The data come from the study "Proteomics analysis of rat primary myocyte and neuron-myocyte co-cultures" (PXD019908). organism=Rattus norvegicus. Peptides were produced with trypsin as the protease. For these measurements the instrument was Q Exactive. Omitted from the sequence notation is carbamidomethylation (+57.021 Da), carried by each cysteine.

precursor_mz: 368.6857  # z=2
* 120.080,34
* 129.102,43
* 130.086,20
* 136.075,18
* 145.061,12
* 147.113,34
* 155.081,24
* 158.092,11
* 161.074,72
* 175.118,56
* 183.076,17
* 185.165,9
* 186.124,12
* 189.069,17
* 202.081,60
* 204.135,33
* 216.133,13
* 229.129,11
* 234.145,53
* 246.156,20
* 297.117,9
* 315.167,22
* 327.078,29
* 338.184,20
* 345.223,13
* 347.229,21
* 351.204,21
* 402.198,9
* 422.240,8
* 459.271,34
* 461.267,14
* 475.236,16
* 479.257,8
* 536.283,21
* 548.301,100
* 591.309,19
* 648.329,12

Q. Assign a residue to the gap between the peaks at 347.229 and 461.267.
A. The gap comes to 114.038. The residue that fits is asparagine (N), residue mass 114.043.

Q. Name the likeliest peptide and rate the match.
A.
  GMSNLSK (confidence 98%)

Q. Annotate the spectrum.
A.
- y1-H2O, 129.102
- y1-NH3, 130.086
- y1, 147.113
- a2, 161.074
- b2, 189.069
- y2-H2O, 216.133
- y2, 234.145
- internal SNL, 315.167
- y3, 347.229
- internal SNLS, 402.198
- y4, 461.267
- y5, 548.301

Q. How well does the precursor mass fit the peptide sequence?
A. Since the calculated m/z is 368.6865, the error works out to -2.3 ppm.

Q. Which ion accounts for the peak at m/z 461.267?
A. You are looking at y4 at m/z 461.267, which corresponds to the last 4 residues (NLSK), charge 1+.